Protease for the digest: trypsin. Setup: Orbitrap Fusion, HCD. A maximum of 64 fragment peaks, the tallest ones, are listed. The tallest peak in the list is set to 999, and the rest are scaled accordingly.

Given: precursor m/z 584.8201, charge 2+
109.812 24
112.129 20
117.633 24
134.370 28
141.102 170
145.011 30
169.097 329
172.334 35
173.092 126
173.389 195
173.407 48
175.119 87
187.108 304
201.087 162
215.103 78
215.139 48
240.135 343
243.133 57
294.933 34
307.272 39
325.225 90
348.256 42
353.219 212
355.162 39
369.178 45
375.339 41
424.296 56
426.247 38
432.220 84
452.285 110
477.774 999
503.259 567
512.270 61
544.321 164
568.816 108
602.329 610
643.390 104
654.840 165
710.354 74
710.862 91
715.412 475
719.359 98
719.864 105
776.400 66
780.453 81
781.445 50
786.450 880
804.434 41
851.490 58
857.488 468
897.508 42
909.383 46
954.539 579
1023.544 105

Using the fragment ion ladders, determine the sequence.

Given a precursor m/z of 584.8201 and a charge of 2+, the neutral mass equals 1167.626 Da.

The y-ion series, read from the C-terminus, with a start of 19.018 (water plus a proton):
y1 175.119: +156.101 = R
y3 432.220: +257.101 = tentatively A + W, or C(+57.02) + P, or E + Q, order unknown
y4 503.259: +71.039 = A
y5 602.329: +99.070 = V
y6 715.412: +113.083 = L/I
y7 786.450: +71.038 = A
y8 857.488: +71.038 = A
y9 954.539: +97.051 = P
Remaining mass between the last y ion and MH+: 214.09 = tentatively D + V, order unknown

These singly charged ions give only part of the sequence: [214.09]PAALVA[257.101]R. L = Leu or Ile.

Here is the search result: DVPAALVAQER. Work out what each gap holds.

Gap 214.09 -> DV (214.095)
Gap 257.101 -> QE (257.101)
Total: 1167.625 Da calculated, 1167.626 Da from the precursor.

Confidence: 0.99
What each peak is:
| m/z | ion |
|---|---|
| 175.119 | y1 |
| 432.220 | y3 |
| 503.259 | y4 |
| 602.329 | y5 |
| 715.412 | y6 |
| 786.450 | y7 |
| 857.488 | y8 |
| 954.539 | y9 |
| 477.774 | y9 2+ |
| 215.103 | b2 |
| 187.108 | a2 |
| 141.102 | PA-CO internal |
| 169.097 | PA internal |
| 240.135 | PAA internal |
| 353.219 | PAAL internal |
| 452.285 | PAALV internal |